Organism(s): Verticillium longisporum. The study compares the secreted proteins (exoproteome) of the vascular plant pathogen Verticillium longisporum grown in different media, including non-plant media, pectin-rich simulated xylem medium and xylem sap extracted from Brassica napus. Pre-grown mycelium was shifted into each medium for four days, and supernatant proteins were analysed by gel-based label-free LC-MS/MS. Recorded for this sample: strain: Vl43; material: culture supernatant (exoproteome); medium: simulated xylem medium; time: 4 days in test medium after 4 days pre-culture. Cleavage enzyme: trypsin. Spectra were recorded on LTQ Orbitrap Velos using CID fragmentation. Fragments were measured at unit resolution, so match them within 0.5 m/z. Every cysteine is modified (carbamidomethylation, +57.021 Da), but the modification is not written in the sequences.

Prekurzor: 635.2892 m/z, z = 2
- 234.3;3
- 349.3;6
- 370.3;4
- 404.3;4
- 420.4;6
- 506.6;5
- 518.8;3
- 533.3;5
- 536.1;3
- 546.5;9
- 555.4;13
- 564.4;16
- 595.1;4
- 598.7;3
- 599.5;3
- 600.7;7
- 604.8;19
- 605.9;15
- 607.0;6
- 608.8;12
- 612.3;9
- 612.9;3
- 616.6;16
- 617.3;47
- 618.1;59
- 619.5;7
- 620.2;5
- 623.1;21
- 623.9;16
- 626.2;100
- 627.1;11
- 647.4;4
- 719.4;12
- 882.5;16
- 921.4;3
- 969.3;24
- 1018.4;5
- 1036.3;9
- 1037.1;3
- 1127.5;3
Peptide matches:
  AAGTSYNGQADSK [0.99]
Chemical formula: C51H80N16O22
Error: +0.4 ppm
Intensity explained: 44%
Bonds covered: 7 of 12
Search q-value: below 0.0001
Measured neutral mass: 1268.564 Da
Order not shown by the fragments: G3-T4, N7-Q9, S12-K13
Annotation: y2 234.3, y3 349.3, b5-H2O 370.3, y4 420.4, b6-H2O 533.3, y11-H2O++ 555.4, y11++ 564.4, precursor-H2O++ 626.2, b7-H2O 647.4, y7 719.4, y8 882.5, b10 921.4, y9 969.3, b11-H2O 1018.4, b11 1036.3, y11 1127.5